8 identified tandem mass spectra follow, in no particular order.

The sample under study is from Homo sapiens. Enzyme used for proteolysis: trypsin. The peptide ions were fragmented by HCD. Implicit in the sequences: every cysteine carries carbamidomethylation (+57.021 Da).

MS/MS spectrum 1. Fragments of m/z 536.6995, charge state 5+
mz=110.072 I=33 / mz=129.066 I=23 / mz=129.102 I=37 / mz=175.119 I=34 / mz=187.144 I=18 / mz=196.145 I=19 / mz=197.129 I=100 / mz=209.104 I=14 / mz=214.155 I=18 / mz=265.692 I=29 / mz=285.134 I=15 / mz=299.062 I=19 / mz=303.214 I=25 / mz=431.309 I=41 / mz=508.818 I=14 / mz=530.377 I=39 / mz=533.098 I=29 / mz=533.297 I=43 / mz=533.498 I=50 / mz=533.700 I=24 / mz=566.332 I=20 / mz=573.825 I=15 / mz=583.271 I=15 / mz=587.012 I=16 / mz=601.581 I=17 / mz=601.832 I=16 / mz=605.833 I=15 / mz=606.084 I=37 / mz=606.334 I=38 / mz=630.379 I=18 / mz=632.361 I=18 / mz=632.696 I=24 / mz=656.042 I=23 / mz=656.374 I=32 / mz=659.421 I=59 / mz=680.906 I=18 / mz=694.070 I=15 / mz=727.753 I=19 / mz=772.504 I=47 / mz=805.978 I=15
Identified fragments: y1 +R = 175.119, y2 +K = 303.214, y3 +K = 431.309, y4 +V = 530.377, y4++ = 265.692, y5 +E = 659.421, y6 +L = 772.504, y8++ +ML = 508.818, y9++ +D = 566.332, y10++ +K = 630.379, y11++ +T = 680.906, y13++ +HL = 805.978, y15+++ +HF = 632.361, y16+++ +A = 656.042, b5-H2O = 583.271, a2 = 214.155, precursor-H2O^5 = 533.098, precursor-NH3^5 = 533.297, internal AH = 209.104, internal HF = 285.134, H immonium = 110.072, precursor-NH3^5 13C = 533.498, precursor-NH3^5 13C2 = 533.700, y15+++ 13C = 632.696, y16+++ 13C = 656.374
Possible peptides:
- QIEETLAHFHLTKDMLLEVKKR [0.99]
Error: +1.2 ppm | Taxon: Homo sapiens | Measured neutral mass: 2678.461 Da

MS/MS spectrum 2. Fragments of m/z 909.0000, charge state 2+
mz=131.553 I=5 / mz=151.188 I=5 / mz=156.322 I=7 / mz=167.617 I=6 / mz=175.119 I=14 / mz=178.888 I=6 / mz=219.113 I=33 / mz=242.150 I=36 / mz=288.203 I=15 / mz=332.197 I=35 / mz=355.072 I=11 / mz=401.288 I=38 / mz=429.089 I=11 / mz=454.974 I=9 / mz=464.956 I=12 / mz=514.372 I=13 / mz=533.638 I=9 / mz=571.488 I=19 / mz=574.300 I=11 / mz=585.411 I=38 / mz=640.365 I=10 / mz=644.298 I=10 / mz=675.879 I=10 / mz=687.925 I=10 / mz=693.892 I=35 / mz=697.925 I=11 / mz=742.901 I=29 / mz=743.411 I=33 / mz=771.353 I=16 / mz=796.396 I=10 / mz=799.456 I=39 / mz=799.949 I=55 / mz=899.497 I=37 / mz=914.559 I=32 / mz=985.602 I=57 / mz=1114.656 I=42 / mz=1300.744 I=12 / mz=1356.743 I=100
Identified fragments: y1 +R = 175.119, y2 +L = 288.203, y3 +L = 401.288, y4 +L = 514.372, y5 +A = 585.411, y8 +TDI = 914.559, y9 +A = 985.602, y10 +E = 1114.656, y13 +GGQ = 1356.743, y14++ +Q = 742.901, y15++ +L = 799.456, b2 +AF = 219.113, b3 +L = 332.197, b6 +QGG = 574.300, precursor-H2O++ = 899.497, internal LQ = 242.150
Possible peptides:
- AFLQGGQEATDIALLLR via the M+1 peak [0.90]
Taxon: Homo sapiens | Measured neutral mass: 1815.985 Da (M+1 peak)

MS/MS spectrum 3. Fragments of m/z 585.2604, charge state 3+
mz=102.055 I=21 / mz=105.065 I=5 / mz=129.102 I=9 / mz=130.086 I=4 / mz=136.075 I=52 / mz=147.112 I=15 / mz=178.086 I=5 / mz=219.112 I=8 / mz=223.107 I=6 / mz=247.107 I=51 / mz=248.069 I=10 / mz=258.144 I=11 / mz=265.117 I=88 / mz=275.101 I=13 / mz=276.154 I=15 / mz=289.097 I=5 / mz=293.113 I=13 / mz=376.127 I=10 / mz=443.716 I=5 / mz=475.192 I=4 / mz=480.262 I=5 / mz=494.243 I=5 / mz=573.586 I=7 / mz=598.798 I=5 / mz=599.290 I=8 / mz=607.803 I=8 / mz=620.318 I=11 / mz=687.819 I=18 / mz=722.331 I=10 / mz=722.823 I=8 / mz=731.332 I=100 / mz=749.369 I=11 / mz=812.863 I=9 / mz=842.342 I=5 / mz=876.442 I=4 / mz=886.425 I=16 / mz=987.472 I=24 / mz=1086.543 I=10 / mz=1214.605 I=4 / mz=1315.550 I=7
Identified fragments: y1 +K = 147.112, y2 +E = 276.154, y6 = 620.318, y7 +E = 749.369, y8 +H = 886.425, y8++ = 443.716, y9 +T = 987.472, y9++ = 494.243, y10 +V = 1086.543, y11 +Q = 1214.605, y11++ = 607.803, y12++ +C = 687.819, y13++ +S = 731.332, y14++ +Y = 812.863, b2 +[+42.0106]-SY = 293.113, y1-H2O = 129.102, y1-NH3 = 130.086, y2-H2O = 258.144, y11-H2O++ = 598.798, y11-NH3++ = 599.290, y13-H2O++ = 722.331, y13-NH3++ = 722.823, b2-H2O = 275.101, a1 = 102.055, a2 = 265.117, internal SC = 248.069, internal CQ = 289.097, internal SCQ = 376.127, Y immonium = 136.075
Possible peptides:
- [+42.0106]-SYSCQVTHEGSTVEK [0.99]
Error: -1.8 ppm | Measured neutral mass: 1752.759 Da

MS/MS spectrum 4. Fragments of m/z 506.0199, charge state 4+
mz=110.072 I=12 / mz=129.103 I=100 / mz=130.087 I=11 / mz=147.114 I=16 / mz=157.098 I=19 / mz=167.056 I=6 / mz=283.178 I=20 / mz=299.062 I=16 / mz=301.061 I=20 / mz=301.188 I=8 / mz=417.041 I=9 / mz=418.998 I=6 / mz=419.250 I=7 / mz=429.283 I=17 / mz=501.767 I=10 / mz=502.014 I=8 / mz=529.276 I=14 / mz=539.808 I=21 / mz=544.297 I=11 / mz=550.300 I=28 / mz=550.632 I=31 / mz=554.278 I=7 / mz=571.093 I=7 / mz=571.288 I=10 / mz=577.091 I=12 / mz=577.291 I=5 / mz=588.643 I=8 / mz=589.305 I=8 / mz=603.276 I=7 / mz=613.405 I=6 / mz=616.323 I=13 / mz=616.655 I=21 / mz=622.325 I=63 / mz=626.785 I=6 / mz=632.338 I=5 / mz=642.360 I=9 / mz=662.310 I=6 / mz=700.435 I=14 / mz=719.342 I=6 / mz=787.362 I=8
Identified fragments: y1 +K = 147.114, y4 +PGK = 429.283, y6 +AL = 613.405, y7 +S = 700.435, y8++ +H = 419.250, y11++ +PGS = 539.808, y16+++ = 550.300, y17+++ +D = 588.643, y18+++ +T = 622.325, b2 +GV = 157.098, y1-NH3 = 130.087, a2 = 129.103, precursor-NH3++++ = 501.767, internal PGK = 283.178, H immonium = 110.072, precursor-NH3++++ 13C = 502.014, y16+++ 13C = 550.632
Possible peptides:
- GVTDTREPSPGSHSALPGKK [0.90]
Error: +8.3 ppm | Taxon: Homo sapiens | Measured neutral mass: 2020.050 Da

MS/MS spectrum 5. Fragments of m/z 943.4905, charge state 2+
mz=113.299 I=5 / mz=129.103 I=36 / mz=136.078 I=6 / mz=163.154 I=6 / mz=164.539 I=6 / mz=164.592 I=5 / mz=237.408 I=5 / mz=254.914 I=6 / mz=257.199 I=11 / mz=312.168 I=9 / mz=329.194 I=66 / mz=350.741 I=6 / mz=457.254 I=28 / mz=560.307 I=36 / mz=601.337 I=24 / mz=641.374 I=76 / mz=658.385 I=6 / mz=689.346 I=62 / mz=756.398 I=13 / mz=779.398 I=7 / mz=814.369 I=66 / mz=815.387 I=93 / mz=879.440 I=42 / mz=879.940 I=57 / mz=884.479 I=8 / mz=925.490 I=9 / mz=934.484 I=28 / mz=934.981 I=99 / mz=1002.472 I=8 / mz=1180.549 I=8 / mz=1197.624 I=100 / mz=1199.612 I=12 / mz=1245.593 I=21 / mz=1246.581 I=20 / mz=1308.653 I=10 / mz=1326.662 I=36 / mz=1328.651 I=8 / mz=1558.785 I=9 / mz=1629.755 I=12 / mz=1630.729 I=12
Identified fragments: y3 +PGR = 329.194, y4 +Q = 457.254, y6 +AL = 641.374, y7 +D = 756.398, y8 +K = 884.479, y11 +PSE = 1197.624, y12 +E = 1326.662, y15 +STD = 1629.755, y15++ = 815.387, y16++ +K = 879.440, b2 +KK = 257.199, b5 +STD = 560.307, b6 +E = 689.346, b9 +PSE = 1002.472, b11 +KD = 1245.593, b14++ +ALQ = 779.398, y3-NH3 = 312.168, y12-H2O = 1308.653, precursor-H2O++ = 934.484, precursor-NH3++ = 934.981, y16++ 13C = 879.940
Possible peptides:
- KKSTDEPSEKDALQPGR [0.99]
Error: +6.5 ppm | Taxon: Homo sapiens | Measured neutral mass: 1884.966 Da

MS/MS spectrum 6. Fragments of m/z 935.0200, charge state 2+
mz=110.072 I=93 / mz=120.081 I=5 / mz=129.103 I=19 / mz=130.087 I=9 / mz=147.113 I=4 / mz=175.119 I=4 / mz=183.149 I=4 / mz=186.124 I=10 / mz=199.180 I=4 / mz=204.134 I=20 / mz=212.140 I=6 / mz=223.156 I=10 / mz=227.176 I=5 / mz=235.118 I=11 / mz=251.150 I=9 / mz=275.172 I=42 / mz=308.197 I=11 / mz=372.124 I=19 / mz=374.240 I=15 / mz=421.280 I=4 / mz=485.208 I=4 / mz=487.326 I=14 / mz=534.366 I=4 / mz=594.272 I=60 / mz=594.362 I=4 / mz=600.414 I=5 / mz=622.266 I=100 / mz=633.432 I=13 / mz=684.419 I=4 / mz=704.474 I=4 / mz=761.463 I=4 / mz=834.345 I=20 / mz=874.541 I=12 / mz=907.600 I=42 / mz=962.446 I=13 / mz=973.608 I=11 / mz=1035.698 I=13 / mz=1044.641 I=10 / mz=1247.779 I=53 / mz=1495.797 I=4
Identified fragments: y1 +K = 147.113, y2 +G = 204.134, y3 +A = 275.172, y4 +V = 374.240, y5 +L = 487.326, y6 +L = 600.414, y9 +PPI = 907.600, y10 +K = 1035.698, y12 +PD = 1247.779, b3 +[-17.0265]-QME = 372.124, b4 +L = 485.208, b5 +H = 622.266, b7 +PD = 834.345, b8 +K = 962.446, b13 = 1495.797, y1-H2O = 129.103, y1-NH3 = 130.087, y2-H2O = 186.124, a5 = 594.272, internal IL-CO = 199.180, internal LH-CO = 223.156, internal IL = 227.176, internal HP = 235.118, internal LH = 251.150, internal PPI = 308.197, internal PPIL = 421.280, internal PPILL = 534.366, internal PPILLV = 633.432, H immonium = 110.072
Possible peptides:
- [-17.0265]-QMELHPDKPPILLVAGK [0.99]
Error: +1.3 ppm | Taxon: Homo sapiens | Measured neutral mass: 1868.025 Da

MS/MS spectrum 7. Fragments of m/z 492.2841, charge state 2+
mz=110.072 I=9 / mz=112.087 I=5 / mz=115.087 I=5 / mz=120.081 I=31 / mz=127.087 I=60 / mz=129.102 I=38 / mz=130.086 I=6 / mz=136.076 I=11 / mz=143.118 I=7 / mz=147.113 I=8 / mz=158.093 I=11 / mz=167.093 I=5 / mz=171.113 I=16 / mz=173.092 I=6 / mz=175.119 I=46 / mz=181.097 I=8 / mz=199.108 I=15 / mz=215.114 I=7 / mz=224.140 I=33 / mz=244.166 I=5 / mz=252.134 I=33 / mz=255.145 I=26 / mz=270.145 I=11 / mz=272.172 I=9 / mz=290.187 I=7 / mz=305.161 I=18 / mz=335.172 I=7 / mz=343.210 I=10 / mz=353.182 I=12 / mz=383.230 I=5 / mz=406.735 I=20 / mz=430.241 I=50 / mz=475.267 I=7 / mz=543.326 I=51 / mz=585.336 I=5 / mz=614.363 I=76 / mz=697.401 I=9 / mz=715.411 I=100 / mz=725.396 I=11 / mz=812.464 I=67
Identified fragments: y1 +R = 175.119, y2 +P = 272.172, y3 +A = 343.210, y4 +S = 430.241, y5 +L = 543.326, y6 +A = 614.363, y7 +T = 715.411, y8 +P = 812.464, y8++ = 406.735, y1-NH3 = 158.093, y2-NH3 = 255.145, y7-H2O = 697.401, b2-NH3 = 252.134, b3-NH3 = 353.182, internal PT-CO = 171.113, internal TA = 173.092, internal PT-H2O = 181.097, internal PT = 199.108, internal PTA = 270.145, internal PTAL = 383.230, R-NH3 immonium = 112.087
Possible peptides:
- [+43.0058]-KPTALSAPR [0.99]
Error: -2.4 ppm | Taxon: Homo sapiens | Measured neutral mass: 982.554 Da

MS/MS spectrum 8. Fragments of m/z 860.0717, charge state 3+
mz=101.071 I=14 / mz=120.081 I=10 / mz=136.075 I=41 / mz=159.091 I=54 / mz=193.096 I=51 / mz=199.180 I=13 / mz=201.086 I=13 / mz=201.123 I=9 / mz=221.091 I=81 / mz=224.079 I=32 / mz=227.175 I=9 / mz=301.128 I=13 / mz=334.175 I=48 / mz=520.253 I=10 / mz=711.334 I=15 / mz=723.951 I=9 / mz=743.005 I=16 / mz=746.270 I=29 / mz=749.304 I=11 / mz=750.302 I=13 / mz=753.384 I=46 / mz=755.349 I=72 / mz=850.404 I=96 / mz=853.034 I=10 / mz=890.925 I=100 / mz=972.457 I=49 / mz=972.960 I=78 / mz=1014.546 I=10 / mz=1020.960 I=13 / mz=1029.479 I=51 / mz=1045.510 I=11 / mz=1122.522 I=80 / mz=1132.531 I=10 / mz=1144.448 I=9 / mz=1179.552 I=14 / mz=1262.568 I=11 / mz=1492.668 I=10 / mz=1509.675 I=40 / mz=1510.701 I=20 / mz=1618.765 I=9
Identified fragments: y6 = 753.384, y12++ = 755.349, y15++ +GTL = 890.925, y16++ +Y = 972.457, y17++ +N = 1029.479, y18++ +W = 1122.522, b2 +GY = 221.091, b3 +I = 334.175, b4 +W = 520.253, y7-H2O = 850.404, y12-NH3 = 1492.668, b17-H2O++ = 1020.960, a2 = 193.096, internal WN = 301.128, Q immonium = 101.071, Y immonium = 136.075, W immonium = 159.091, y16++ 13C = 972.960
Possible peptides:
- GYIWNYGTLPQTWEDPHEKDK via the M+1 peak [0.90]
Taxon: Homo sapiens | Measured neutral mass: 2577.193 Da (M+1 peak)